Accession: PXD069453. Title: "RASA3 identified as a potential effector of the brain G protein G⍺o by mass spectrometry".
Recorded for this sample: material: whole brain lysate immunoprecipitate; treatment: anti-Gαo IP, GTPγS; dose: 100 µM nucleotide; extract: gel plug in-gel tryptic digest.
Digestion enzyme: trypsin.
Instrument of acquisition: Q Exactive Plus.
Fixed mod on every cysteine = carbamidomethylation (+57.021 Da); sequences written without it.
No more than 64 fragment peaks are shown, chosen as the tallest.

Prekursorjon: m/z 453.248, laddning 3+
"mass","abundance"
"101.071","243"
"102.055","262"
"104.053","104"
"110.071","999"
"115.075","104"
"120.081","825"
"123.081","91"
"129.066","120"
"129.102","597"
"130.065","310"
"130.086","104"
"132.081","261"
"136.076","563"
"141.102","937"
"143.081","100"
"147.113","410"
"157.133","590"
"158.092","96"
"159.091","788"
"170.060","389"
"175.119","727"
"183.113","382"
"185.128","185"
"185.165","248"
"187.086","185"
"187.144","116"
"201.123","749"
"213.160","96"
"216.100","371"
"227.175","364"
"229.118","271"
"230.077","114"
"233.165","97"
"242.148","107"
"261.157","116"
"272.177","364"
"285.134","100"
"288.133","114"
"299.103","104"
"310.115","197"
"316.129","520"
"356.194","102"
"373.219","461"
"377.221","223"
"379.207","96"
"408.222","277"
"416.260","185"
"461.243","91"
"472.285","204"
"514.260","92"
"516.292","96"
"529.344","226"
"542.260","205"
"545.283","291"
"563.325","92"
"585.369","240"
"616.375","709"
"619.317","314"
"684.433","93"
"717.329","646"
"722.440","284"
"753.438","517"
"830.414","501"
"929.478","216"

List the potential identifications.
NTEFIHSLLQR
Reliability: 90%

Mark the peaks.
175.119 y1
416.260 y3
529.344 y4
616.375 y5
753.438 y6
377.221 y6^2+
216.100 b2
158.092 y1-17
101.071 Q immonium
102.055 E immonium
110.071 H immonium
120.081 F immonium

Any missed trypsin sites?
No missed sites.

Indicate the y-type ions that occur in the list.
y1, y3, y4, y5 and y6.

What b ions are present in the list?
b2.

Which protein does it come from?
Protein DOP1B (Dop1b, Q3UHQ6), residues 1368 to 1378.